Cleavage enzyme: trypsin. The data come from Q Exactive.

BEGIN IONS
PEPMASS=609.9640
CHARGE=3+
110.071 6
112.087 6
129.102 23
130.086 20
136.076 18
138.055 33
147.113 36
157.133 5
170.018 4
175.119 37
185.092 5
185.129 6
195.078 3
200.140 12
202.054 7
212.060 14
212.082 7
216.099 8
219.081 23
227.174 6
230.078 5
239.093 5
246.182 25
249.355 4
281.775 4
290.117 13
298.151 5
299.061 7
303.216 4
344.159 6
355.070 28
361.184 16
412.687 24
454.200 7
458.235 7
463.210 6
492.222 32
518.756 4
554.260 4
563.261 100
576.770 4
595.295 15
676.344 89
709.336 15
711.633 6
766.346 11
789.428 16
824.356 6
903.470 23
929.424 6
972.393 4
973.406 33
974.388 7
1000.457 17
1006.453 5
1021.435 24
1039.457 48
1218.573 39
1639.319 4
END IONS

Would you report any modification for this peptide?
Modifications to report: none.

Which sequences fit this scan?
ATREHNDTNILAMGER, secure

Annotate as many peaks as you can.
175.119 = y1 | 361.184 = y3 | 492.222 = y4 | 563.261 = y5 | 676.344 = y6 | 789.428 = y7 | 903.470 = y8 | 458.235 = b4 | 595.295 = b5 | 298.151 = b5^2 | 709.336 = b6 | 824.356 = b7 | 412.687 = b7^2 | 463.210 = b8^2 | 1039.457 = b9 | 576.770 = b10^2 | 344.159 = y3-NH3 | 454.200 = b8-H2O^2 | 1021.435 = b9-H2O | 157.133 = internal LA-CO | 185.129 = internal LA | 216.099 = internal TN | 227.174 = internal IL | 230.078 = internal ND | 110.071 = Imm-H | 112.087 = Imm-R-NH3